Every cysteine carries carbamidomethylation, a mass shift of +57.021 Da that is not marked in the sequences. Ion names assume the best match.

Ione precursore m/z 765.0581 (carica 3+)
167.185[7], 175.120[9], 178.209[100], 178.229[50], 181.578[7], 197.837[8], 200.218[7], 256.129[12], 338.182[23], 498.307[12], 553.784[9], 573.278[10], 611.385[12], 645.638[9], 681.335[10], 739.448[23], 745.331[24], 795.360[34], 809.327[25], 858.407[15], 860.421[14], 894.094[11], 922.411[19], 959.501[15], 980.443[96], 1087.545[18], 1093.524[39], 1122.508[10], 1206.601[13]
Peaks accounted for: y1 +R = 175.12; y2 +Y = 338.18; y6 = 795.36; y8 +GQ = 980.44; y9 +L = 1093.52; y10 +L = 1206.60; b7 = 860.42; b8 +V = 959.50; b9 +Q = 1087.55; b3-H2O = 256.13; VCAK(+114.04) internal = 573.28
Best match: SSVCAK(+114.04)IVQLLGQNEVDYR, probability 0.90
Modified residues: a diglycine remnant of ubiquitin on K6
Chemical formula: C97H161N29O33S
Monoisotopic mass: 2292.1532 Da
Mass error: -0.3 ppm
Cleavages seen: 8 of 18
Protein: Uridine-cytidine kinase 2 (UCK2, Q9BZX2)
Position in protein: 34-52
Protein's organism: Homo sapiens
Measured neutral mass: 2292.152 Da
Stretches of unproven order: S1-I7, G12-Q13, N14-D17

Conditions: The sample under study is from Homo sapiens. Sample conditions: strain: HEK293T; material: cells; genotype: mysterin ATPase mutant (K2426A/K2775A) overexpression; extract: K-ε-GG ubiquitin remnant peptide enrichment. The digestion used trypsin. How were the spectra acquired? On Orbitrap Fusion Lumos, using HCD.